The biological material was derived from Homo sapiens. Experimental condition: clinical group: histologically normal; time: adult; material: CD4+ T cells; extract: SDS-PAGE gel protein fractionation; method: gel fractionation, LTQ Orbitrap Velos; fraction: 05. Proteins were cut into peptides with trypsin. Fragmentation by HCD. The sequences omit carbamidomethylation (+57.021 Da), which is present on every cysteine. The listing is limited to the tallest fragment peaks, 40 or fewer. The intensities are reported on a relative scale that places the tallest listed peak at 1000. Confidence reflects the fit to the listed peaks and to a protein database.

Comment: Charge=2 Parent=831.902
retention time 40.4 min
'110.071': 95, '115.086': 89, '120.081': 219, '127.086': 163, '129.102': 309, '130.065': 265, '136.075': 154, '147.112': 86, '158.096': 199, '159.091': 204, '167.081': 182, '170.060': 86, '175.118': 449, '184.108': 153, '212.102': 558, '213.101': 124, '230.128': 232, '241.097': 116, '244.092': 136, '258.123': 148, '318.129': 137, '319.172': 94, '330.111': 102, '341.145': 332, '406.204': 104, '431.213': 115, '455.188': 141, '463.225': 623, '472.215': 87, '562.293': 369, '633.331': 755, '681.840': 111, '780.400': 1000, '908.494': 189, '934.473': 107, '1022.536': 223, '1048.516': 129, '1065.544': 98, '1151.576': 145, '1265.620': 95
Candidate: [+43.0058]-WAPNENKFAVGSGSR, probability 99%
Modifications: carbamylation on the N-terminus
Theoretical neutral mass: 1661.7910 Da
Share of listed intensity explained: 66%
Backbone bonds with an ion: 12 of 14
Protein: Actin-related protein 2/3 complex subunit 1B (ARPC1B, O15143)
Position in protein: 104-118
Taxon: Homo sapiens
Neutral mass: 1661.789 Da
Identified fragments: y1 +R = 175.118; y3 +GS = 319.172; y4 +S = 406.204; y5 +G = 463.225; y6 +V = 562.293; y7 +A = 633.331; y8 +F = 780.400; y9 +K = 908.494; y10 +N = 1022.536; y11 +E = 1151.576; y12 +N = 1265.620; y13(2+) +P = 681.840; internal PN-28 = 184.108; internal PN = 212.102; internal NE = 244.092; internal PNE = 341.145; internal PNEN = 455.188; immonium F = 120.081; immonium W = 159.091